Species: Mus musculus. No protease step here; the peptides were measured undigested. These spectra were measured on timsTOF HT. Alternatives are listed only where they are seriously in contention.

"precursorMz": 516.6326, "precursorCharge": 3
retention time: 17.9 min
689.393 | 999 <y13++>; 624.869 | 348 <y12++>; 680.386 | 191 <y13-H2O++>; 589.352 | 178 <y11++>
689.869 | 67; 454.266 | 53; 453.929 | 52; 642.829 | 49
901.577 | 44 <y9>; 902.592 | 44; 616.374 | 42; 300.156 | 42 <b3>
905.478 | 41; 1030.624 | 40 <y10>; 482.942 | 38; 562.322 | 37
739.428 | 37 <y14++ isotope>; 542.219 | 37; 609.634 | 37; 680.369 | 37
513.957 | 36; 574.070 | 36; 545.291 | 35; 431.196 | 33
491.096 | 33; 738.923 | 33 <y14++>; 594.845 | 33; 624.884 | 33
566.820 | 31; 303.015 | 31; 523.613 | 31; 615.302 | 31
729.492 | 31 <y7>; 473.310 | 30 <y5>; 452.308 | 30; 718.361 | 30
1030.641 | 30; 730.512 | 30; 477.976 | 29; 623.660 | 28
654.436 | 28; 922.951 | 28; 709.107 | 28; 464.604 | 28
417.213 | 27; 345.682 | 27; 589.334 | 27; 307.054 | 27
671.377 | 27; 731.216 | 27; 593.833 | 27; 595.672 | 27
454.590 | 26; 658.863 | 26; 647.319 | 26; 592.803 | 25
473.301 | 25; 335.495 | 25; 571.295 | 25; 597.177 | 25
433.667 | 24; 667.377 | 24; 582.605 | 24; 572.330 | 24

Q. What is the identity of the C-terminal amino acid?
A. Lysine, symbol K.

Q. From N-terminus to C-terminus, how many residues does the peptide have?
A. 15 residues in total.

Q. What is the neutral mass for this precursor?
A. The expression (m/z − 1.00728) × 3 evaluates to 1546.876 Da.

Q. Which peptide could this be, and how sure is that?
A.
- AVEAFETAKKGVGLK, 0.99

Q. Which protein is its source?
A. Sorbitol dehydrogenase (Sord, Q64442), residues 331 to 345.

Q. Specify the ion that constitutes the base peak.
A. Peak m/z 689.393 -> y13++: the last 13 residues (EAFETAKKGVGLK), charge 2+.